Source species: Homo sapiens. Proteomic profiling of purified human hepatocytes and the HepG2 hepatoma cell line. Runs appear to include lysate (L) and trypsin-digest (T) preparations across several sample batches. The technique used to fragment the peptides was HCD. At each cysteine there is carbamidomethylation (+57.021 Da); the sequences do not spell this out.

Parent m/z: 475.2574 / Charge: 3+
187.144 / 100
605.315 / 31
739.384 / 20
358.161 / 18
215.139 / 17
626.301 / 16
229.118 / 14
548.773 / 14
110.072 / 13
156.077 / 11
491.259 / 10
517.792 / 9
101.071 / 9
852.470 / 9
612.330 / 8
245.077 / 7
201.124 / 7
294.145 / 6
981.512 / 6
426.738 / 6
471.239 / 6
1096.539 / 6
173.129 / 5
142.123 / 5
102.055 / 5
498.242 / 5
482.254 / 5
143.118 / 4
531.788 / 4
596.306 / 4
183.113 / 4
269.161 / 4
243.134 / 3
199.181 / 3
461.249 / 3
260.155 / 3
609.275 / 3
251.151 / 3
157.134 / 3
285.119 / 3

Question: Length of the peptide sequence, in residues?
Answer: 12 residues.

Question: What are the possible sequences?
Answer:
- TILDELIQRGHE | 99%

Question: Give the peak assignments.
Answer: 101.07 [imm Q]; 102.06 [imm E]; 110.07 [imm H]; 187.14 [a2]; 201.12 [int LD-28]; 215.14 [b2]; 229.12 [int LD]; 243.13 [int EL]; 245.08 [int DE]; 285.12 [y2]; 358.16 [int LDE]; 426.74 [y7(2+)]; 482.25 [y8-18(2+)]; 491.26 [y8(2+)]; 498.24 [y4]; 548.77 [y9(2+)]; 596.31 [y10-18(2+)]; 605.32 [y10(2+)]; 609.28 [y5-17]; 626.30 [y5]; 739.38 [y6]; 852.47 [y7]; 981.51 [y8]; 1096.54 [y9]

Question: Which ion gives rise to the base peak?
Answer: The signal at m/z 187.144 corresponds to a2, namely the first 2 residues (TI), charge 1+, minus CO.

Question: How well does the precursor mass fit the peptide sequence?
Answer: Expected m/z 475.2562; deviation +2.6 ppm.

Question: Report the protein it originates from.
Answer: UDP-glucuronosyltransferase 2B7 (UGT2B7, P16662), residues 41 to 52.

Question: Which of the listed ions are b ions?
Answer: b2.